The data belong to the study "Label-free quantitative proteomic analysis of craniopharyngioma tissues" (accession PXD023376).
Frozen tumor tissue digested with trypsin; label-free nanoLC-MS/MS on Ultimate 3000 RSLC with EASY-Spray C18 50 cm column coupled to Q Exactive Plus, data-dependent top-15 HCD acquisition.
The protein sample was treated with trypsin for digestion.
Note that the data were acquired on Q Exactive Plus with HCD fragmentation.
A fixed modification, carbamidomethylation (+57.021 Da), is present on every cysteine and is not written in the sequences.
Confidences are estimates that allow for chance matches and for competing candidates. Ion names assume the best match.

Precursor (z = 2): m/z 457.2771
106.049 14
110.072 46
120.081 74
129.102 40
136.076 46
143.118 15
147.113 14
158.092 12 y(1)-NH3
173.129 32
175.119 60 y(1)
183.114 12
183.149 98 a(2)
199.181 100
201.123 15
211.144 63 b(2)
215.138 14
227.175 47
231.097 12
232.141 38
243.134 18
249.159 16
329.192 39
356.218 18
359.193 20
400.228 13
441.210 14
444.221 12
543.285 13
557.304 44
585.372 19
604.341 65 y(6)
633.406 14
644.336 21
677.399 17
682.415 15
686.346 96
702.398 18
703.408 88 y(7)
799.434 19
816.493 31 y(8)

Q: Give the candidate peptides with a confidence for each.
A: {"PLVSASALR": 0.99}

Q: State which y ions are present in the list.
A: y1, y6, y7 and y8.